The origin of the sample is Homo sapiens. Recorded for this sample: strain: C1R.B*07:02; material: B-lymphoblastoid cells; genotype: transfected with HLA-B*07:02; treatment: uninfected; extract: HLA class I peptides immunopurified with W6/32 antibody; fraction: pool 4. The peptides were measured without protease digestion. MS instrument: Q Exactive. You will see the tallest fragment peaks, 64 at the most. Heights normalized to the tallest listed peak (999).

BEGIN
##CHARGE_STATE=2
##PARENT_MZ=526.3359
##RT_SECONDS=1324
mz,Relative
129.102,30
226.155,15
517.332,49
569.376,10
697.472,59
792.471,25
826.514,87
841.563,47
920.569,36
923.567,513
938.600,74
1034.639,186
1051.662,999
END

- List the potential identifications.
  KPEKRPLAL 99%

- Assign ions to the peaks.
  1051.66 → precursor
923.57 → y8
826.51 → y7
697.47 → y6
517.33 → precursor-H2O²⁺
920.57 → b8
226.16 → b2
569.38 → y5

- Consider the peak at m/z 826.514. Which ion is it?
  m/z 826.514 is y7: the last 7 residues (EKRPLAL), charge 1+.

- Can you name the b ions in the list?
  b2 and b8.

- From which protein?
  Leucine-rich repeat serine/threonine-protein kinase 1 (LRRK1, Q38SD2), residues 1506 to 1514.

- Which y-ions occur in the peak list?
  y5, y6, y7 and y8.